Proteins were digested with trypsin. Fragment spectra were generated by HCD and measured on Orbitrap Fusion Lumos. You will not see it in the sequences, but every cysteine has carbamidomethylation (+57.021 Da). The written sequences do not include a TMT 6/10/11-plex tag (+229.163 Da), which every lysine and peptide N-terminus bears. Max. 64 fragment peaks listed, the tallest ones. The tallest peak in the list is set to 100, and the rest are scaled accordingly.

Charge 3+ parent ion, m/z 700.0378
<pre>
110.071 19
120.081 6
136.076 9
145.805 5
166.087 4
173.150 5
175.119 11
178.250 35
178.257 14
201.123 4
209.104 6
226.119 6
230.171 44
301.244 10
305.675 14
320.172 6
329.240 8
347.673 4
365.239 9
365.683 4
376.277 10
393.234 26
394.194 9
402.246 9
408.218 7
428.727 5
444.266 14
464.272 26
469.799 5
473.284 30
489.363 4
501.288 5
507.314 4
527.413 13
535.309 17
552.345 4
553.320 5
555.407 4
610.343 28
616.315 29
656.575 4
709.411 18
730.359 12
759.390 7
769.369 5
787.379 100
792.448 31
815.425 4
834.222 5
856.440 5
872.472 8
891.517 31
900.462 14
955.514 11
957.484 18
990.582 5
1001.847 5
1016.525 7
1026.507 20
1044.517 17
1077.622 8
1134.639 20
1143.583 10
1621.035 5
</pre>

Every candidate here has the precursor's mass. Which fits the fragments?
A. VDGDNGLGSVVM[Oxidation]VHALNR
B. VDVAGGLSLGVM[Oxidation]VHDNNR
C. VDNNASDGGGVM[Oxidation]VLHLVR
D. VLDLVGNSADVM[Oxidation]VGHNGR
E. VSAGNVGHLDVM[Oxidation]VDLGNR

The answer is A. b and y ions matched to peaks: 19 for A, 3 for B, 3 for C, 3 for D and 2 for E.

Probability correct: 0.99
Annotated peaks: 110.071 (immonium H); 175.119 (y1); 209.104 (int. HA); 230.171 (cleaved tag); 301.244 (a1); 305.675 (y5(2+)); 329.240 (b1); 402.246 (y3); 428.727 (y7(2+)); 444.266 (b2); 473.284 (y4); 501.288 (b3); 610.343 (y5); 616.315 (b4); 709.411 (y6); 730.359 (b5); 769.369 (b6-18); 787.379 (b6); 792.448 (y7-64); 856.440 (y7); 872.472 (a7); 891.517 (y8-64); 900.462 (b7); 955.514 (y8); 957.484 (b8); 990.582 (y9-64); 1016.525 (a9); 1026.507 (b9-18); 1044.517 (b9); 1077.622 (y10-64); 1134.639 (y11-64); 1143.583 (b10)